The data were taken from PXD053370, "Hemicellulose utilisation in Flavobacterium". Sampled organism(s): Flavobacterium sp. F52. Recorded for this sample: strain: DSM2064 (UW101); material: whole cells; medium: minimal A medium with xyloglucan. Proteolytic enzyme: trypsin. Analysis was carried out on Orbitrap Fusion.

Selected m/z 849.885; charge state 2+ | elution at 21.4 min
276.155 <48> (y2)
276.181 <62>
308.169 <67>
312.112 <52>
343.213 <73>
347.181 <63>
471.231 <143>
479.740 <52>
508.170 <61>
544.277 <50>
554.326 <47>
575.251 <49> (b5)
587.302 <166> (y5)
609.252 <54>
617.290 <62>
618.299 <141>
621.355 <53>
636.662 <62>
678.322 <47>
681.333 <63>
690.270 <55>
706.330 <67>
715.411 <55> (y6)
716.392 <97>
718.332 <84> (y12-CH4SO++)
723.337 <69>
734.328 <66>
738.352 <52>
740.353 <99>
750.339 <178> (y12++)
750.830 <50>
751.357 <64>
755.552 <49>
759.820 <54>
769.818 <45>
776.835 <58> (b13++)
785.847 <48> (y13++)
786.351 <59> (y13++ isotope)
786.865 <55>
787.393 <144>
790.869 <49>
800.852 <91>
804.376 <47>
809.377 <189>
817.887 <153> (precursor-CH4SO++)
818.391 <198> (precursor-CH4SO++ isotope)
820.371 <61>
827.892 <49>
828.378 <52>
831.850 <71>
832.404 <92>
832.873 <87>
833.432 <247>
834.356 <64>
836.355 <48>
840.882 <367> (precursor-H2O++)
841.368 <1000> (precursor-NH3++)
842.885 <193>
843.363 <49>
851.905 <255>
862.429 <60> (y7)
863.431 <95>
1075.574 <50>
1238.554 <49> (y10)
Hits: {"QAFNNMMM(ox)KPDVEK": "80%", "QAFNNMM(ox)MKPDVEK": "10%", "QAFNNM(ox)MMKPDVEK": "10%"}
Positional isomers that this scan does not fully resolve.
Neutral mass: 1697.755 Da